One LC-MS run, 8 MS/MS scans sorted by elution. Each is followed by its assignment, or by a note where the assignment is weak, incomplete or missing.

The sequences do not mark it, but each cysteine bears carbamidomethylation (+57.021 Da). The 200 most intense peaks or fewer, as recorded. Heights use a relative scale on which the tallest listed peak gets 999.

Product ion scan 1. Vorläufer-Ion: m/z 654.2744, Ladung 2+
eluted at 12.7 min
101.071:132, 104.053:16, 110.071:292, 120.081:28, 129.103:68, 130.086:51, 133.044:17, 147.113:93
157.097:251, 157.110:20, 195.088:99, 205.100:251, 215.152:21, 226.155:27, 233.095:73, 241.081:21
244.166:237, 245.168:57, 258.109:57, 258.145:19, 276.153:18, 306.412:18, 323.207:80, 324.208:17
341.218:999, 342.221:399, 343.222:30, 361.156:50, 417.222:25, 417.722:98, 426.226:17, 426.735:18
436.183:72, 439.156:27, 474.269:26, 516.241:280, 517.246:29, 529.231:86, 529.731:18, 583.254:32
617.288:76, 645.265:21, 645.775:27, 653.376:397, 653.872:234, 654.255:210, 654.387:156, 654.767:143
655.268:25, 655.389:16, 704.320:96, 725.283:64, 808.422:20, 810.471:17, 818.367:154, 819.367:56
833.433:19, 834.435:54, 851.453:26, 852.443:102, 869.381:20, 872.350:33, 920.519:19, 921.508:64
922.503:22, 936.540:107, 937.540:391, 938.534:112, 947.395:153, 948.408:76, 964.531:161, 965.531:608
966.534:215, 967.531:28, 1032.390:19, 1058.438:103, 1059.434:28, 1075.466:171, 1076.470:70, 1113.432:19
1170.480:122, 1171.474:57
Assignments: 147.113 = y1 +K, 276.153 = y2 +E, 436.183 = y3 +C, 583.254 = y4 +F, 869.381 = y7 +SQA, 1113.432 = y9 +ED, 1170.480 = y10 +G, 195.088 = b2 +HG, 439.156 = b4 +ED, 725.283 = b7 +SQA, 872.350 = b8 +F, 1032.390 = b9 +C, 129.103 = y1-18, 130.086 = y1-17, 258.145 = y2-18, 645.265 = p-18^2, 101.071 = Imm-Q, 110.071 = Imm-H, 120.081 = Imm-F, 133.044 = Imm-C(cam), 1171.474 = y10 isotope
Proposed peptide: HGEDSQAFCEK
Certainty: fairly high, 90%
Could also be: none found

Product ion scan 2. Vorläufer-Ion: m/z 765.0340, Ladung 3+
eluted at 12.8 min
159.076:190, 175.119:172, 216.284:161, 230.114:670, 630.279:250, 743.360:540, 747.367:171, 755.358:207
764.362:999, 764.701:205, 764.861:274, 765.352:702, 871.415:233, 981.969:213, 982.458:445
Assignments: 175.119 = y1 +R, 630.279 = y5, 743.360 = y6 +I, 871.415 = y7 +Q, 981.969 = y17^2, 159.076 = b2 +TG, 230.114 = b3 +A, 764.362 = p^3, 764.701 = p^3 isotope
Proposed peptide: TGAVSGHSLKQCGHQISACHR isolated at M+2
Certainty: medium, 75%
Could also be: TGAVSGHSLKQ(deam)CGHQISACHR isolated at M+1 - very low, 10%

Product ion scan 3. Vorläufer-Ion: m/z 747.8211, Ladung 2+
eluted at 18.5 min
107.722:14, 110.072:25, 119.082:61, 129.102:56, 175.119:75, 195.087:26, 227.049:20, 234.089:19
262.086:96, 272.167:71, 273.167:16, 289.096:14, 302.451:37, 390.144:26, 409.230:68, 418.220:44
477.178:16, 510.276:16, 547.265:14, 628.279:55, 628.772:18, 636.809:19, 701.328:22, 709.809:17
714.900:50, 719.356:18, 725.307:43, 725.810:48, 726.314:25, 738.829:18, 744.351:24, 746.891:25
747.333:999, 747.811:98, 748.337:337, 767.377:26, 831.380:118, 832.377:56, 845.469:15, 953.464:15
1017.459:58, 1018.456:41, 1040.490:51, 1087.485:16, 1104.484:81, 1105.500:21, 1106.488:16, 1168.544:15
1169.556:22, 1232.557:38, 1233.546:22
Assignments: 175.119 = y1 +R, 409.230 = y3 +PH, 510.276 = y4 +T, 744.351 = y6 +SM(ox), 831.380 = y7 +S, 1017.459 = y8 +W, 1104.484 = y9 +S, 1232.557 = y10 +Q, 262.086 = b2 +TC, 390.144 = b3 +Q, 477.178 = b4 +S, 767.377 = y7-64, 953.464 = y8-64, 1040.490 = y9-64, 1168.544 = y10-64, 234.089 = a2, 289.096 = CQ internal, 110.072 = Imm-H, 832.377 = y7 isotope, 1018.456 = y8 isotope, 1169.556 = y10-64 isotope
Proposed peptide: TCQSWSSM(ox)TPHR isolated at M+1
Certainty: high, 99%
Could also be: none found

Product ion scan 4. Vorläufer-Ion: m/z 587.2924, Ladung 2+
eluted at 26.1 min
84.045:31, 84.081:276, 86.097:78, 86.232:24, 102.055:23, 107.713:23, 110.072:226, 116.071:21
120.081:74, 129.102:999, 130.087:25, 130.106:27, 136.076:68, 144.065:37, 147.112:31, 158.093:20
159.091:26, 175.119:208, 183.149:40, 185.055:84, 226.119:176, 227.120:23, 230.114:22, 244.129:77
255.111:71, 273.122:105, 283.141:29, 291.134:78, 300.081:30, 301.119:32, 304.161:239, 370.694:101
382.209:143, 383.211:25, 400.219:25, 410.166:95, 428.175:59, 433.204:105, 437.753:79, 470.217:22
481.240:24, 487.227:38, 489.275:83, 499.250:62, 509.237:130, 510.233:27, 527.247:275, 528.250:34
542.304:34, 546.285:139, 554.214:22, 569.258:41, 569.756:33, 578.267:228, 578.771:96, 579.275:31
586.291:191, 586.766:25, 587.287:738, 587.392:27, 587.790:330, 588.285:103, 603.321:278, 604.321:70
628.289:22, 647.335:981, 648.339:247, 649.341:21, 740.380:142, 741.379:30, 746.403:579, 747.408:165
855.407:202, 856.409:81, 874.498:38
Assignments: 175.119 = y1 +R, 304.161 = y2 +E, 433.204 = y3 +E, 546.285 = y4 +L, 647.335 = y5 +T, 746.403 = y6 +V, 874.498 = y7 +K, 437.753 = y7^2, 185.055 = b2 +SD(-h2o), 300.081 = b3 +D, 428.175 = b4 +K, 527.247 = b5 +V, 628.289 = b6 +T, 158.093 = y1-17, 410.166 = b4-18, 509.237 = b5-18, 499.250 = a5, 587.287 = p^2, 244.129 = DK internal, 84.045 = Imm-E-18, 84.081 = Imm-K-17, 86.097 = Imm-L/I, 102.055 = Imm-E, 528.250 = b5 isotope, 587.790 = p^2 isotope, 648.339 = y5 isotope, 649.341 = y5 2nd isotope, 747.408 = y6 isotope
Proposed peptide: SD(-h2o)DKVTLEER
Certainty: low, 50%
Could also be: S(-h2o)DDKVTLEER - very low, 30%; SDD(-h2o)KVTLEER - very low, 10%

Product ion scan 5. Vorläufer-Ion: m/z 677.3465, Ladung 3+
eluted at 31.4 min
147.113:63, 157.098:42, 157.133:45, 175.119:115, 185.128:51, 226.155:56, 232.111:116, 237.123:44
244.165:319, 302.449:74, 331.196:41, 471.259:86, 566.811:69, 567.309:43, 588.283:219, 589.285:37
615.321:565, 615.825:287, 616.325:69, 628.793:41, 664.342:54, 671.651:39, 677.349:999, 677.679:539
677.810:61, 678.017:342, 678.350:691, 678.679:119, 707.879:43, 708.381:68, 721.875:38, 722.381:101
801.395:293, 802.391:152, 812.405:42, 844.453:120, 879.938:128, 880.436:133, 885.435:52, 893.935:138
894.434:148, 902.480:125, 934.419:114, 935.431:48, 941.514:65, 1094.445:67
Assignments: 147.113 = y1 +K, 244.165 = y2 +P, 331.196 = y3 +S, 588.283 = y5 +PC, 801.395 = y7 +NV, 615.321 = b11^2, 721.875 = b13^2 +NV, 893.935 = b16^2 +PCS, 226.155 = y2-18, 157.098 = y3-18^2, 677.349 = p^3, 589.285 = y5 isotope, 615.825 = b11^2 isotope, 616.325 = b11^2 2nd isotope, 677.679 = p^3 isotope, 678.017 = p^3 2nd isotope, 678.350 = p^3 3rd isotope, 802.391 = y7 isotope, 894.434 = b16^2 isotope
Proposed peptide: GSVFLRNPSRN(deam)NVPCSPK
Certainty: medium, 80%
Could also be: none found

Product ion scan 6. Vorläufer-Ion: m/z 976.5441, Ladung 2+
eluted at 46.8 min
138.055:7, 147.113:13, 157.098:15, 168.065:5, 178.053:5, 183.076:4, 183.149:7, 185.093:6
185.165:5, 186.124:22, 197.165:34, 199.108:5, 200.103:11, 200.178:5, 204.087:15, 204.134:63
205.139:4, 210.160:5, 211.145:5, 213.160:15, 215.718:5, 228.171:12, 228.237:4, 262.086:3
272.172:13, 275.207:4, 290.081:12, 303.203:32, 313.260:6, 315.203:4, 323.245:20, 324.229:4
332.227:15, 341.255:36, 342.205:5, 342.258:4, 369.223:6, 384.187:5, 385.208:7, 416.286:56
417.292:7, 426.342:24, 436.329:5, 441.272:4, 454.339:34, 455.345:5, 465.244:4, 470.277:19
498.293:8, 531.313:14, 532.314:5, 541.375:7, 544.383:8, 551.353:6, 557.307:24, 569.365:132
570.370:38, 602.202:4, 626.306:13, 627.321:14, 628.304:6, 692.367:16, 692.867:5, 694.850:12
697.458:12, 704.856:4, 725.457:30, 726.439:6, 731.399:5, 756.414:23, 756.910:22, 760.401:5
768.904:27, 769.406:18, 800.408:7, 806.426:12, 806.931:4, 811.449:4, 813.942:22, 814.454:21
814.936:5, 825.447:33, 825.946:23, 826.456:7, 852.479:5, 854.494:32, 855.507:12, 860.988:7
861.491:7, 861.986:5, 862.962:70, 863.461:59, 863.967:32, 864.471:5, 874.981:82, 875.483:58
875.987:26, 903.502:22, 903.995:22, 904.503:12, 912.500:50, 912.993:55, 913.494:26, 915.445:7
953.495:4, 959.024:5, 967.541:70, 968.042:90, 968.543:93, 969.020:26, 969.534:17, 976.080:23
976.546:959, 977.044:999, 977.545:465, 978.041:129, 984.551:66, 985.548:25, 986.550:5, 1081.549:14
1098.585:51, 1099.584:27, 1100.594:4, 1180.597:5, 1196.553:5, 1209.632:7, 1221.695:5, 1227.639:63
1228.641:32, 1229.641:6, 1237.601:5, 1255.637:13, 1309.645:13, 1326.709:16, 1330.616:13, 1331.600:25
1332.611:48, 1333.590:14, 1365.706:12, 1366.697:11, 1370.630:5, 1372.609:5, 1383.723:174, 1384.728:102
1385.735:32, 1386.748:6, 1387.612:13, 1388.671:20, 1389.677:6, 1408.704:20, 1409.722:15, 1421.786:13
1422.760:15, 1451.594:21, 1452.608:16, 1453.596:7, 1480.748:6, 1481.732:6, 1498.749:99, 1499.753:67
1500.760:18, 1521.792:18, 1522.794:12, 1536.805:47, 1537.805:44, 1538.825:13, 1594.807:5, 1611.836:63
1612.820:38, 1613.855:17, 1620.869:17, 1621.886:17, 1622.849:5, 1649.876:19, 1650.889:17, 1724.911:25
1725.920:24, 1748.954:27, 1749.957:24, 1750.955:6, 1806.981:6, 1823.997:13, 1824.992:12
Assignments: 147.113 = y1 +K, 204.134 = y2 +G, 303.203 = y3 +V, 416.286 = y4 +L, 531.313 = y5 +D, 731.399 = y7 +AE, 984.551 = y9 +PR, 1098.585 = y10 +N, 1227.639 = y11 +Q(deam), 1326.709 = y12 +V, 1383.723 = y13 +G, 692.367 = y13^2, 1498.749 = y14 +D, 1611.836 = y15 +L, 806.426 = y15^2, 1724.911 = y16 +L, 862.962 = y16^2, 1823.997 = y17 +V, 912.500 = y17^2, 228.171 = b2 +KV, 341.255 = b3 +L, 454.339 = b4 +L, 569.365 = b5 +D, 725.457 = b7 +GV, 854.494 = b8 +Q(deam), 1221.695 = b11 +NPR, 1421.786 = b13 +AE, 1536.805 = b14 +D, 768.904 = b14^2, 1649.876 = b15 +L, 825.447 = b15^2, 1748.954 = b16 +V, 874.981 = b16^2, 903.502 = b17^2 +G, 186.124 = y2-18, 1209.632 = y11-18, 1365.706 = y13-18, 1480.748 = y14-18, 1481.732 = y14-17, 1594.807 = y15-17, 1806.981 = y17-17, 210.160 = b2-18, 211.145 = b2-17, 323.245 = b3-18, 324.229 = b3-17, 436.329 = b4-18, 551.353 = b5-18, 200.178 = a2, 313.260 = a3, 426.342 = a4, 541.375 = a5, 697.458 = a7, 1621.886 = a15, 967.541 = p-18^2, 968.042 = p-17^2, 976.546 = p^2, 157.098 = GV internal, 185.165 = VL-28 internal, 213.160 = VL internal, 342.205 = LLD internal, 385.208 = LDGV internal, 441.272 = VLLD internal, 205.139 = y2 isotope, 342.258 = b3 isotope, 417.292 = y4 isotope, 455.345 = b4 isotope, 532.314 = y5 isotope, 570.370 = b5 isotope, 692.867 = y13^2 isotope, 769.406 = b14^2 isotope, 806.931 = y15^2 isotope, 825.946 = b15^2 isotope, 863.461 = y16^2 isotope, 863.967 = y16^2 2nd isotope, 864.471 = y16^2 3rd isotope, 875.483 = b16^2 isotope, 875.987 = b16^2 2nd isotope, 968.543 = p-17^2 isotope, 977.044 = p^2 isotope, 977.545 = p^2 2nd isotope, 978.041 = p^2 3rd isotope, 985.548 = y9 isotope, 986.550 = y9 2nd isotope, 1099.584 = y10 isotope, 1100.594 = y10 2nd isotope, 1228.641 = y11 isotope, 1229.641 = y11 2nd isotope, 1384.728 = y13 isotope, 1385.735 = y13 2nd isotope, 1386.748 = y13 3rd isotope, 1499.753 = y14 isotope, 1500.760 = y14 2nd isotope, 1537.805 = b14 isotope, 1650.889 = b15 isotope, 1725.920 = y16 isotope, 1749.957 = b16 isotope, 1750.955 = b16 2nd isotope, 1824.992 = y17 isotope
Proposed peptide: KVLLDGVQ(deam)NPRAEDLVGK
Certainty: high, 99%
Could also be: none found

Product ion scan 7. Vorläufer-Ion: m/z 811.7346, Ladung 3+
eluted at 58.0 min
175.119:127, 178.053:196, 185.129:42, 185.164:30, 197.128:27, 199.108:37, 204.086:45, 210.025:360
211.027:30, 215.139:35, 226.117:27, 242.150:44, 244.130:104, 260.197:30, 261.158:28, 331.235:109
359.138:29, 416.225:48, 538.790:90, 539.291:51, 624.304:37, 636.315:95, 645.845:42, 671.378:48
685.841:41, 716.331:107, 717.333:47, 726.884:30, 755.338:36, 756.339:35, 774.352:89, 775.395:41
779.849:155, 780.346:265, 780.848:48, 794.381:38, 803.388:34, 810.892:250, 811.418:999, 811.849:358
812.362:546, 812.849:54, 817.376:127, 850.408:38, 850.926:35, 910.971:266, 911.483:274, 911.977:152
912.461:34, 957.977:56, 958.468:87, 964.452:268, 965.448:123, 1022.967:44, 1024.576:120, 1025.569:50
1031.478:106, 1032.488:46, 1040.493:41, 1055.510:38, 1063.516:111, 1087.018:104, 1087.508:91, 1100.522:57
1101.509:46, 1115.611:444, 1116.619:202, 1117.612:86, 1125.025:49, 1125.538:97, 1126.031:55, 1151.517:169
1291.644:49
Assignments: 175.119 = y1 +R, 416.225 = y4 +SGP, 716.331 = y7 +AND, 817.376 = y8 +T, 964.452 = y9 +F, 1063.516 = y10 +V, 1291.644 = y12 +EV, 1125.025 = y21^2, 185.129 = b2 +AL, 242.150 = b3 +G, 636.315 = b12^2, 685.841 = b13^2 +V, 1031.478 = y19-17^2, 717.333 = y7 isotope, 965.448 = y9 isotope
Proposed peptide: ALGIS(-h2o)PFHEHAEVVFTANDSGPR
Certainty: very low, 15%
Could also be: ALGISPFHE(-h2o)HAEVVFTANDSGPR - very low, 15%; ALGISPFHEHAE(-h2o)VVFTANDSGPR - very low, 5%

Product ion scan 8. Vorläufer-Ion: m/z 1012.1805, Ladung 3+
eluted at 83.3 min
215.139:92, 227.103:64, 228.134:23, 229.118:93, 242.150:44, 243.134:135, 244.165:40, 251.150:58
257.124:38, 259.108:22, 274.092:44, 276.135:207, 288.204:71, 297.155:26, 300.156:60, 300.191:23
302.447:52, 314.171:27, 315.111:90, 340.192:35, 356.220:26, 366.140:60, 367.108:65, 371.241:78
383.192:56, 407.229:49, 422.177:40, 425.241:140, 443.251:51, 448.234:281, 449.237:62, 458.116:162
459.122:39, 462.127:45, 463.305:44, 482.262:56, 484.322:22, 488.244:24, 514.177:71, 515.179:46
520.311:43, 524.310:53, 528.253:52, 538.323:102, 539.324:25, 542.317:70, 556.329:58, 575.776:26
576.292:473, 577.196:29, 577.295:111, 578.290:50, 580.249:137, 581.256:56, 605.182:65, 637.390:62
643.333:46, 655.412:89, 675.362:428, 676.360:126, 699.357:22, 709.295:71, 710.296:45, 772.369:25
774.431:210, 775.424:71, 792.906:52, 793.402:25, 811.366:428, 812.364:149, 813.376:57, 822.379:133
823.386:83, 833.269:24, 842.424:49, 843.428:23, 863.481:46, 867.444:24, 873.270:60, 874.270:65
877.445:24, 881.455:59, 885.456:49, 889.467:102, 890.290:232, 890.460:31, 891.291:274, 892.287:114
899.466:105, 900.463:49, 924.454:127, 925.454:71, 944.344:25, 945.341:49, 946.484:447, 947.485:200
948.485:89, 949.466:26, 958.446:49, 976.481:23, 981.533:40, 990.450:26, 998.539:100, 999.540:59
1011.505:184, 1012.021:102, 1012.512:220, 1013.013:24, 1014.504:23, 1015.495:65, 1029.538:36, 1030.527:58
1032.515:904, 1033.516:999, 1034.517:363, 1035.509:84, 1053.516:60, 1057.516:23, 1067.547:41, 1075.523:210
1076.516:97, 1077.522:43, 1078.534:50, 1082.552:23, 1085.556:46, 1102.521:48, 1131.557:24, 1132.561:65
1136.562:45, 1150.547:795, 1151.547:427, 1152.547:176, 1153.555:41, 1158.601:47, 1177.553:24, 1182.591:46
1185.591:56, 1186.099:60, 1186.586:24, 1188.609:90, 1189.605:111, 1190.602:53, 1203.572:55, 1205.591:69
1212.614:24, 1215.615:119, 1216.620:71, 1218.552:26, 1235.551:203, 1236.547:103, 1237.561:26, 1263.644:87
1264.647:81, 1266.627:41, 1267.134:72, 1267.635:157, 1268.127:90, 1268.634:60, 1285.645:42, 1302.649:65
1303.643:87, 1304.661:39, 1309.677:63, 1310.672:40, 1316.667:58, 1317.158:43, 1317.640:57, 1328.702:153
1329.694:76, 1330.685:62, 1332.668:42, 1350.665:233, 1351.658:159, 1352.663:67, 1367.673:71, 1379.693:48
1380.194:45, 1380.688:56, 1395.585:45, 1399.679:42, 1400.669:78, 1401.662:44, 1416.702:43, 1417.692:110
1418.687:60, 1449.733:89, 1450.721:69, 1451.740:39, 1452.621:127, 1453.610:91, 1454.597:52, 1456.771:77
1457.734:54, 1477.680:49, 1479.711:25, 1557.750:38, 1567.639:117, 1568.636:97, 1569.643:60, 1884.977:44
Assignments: 528.253 = y4, 811.366 = y7 +PGE, 924.454 = y8 +L, 1150.547 = y10 +PE, 575.776 = y10^2, 1263.644 = y11 +L, 1350.665 = y12 +S, 1449.733 = y13 +V, 276.135 = b2 +FQ, 1102.521 = b9, 1215.615 = b10 +L, 1328.702 = b11 +L, 1457.734 = b12 +Q(deam), 1884.977 = b16, 1332.668 = y12-18, 259.108 = b2-17, 877.445 = b15-18^2, 300.191 = VSL internal, 356.220 = LLQ(deam) internal, 812.364 = y7 isotope, 925.454 = y8 isotope, 1151.547 = y10 isotope, 1152.547 = y10 2nd isotope, 1153.555 = y10 3rd isotope, 1216.620 = b10 isotope, 1264.647 = y11 isotope, 1329.694 = b11 isotope, 1351.658 = y12 isotope, 1352.663 = y12 2nd isotope
Proposed peptide: FQVDN(deam)NNRLLLQ(deam)QVSLPELPGEYSMK
Certainty: very low, 25%
Could also be: FQVDNN(deam)NRLLLQ(deam)QVSLPELPGEYSMK - very low, 25%; FQVDNNN(deam)RLLLQ(deam)QVSLPELPGEYSMK - very low, 15%; FQVDN(deam)NNRLLLQQ(deam)VSLPELPGEYSMK - very low, 10%

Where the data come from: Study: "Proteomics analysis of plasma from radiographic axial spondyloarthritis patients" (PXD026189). Sample source (organism): Homo sapiens. Sample details: material: depleted plasma; treatment: adalimumab; clinical group: axial spondyloarthritis, non-responder. The digest was prepared with trypsin. Data were collected on Q Exactive HF.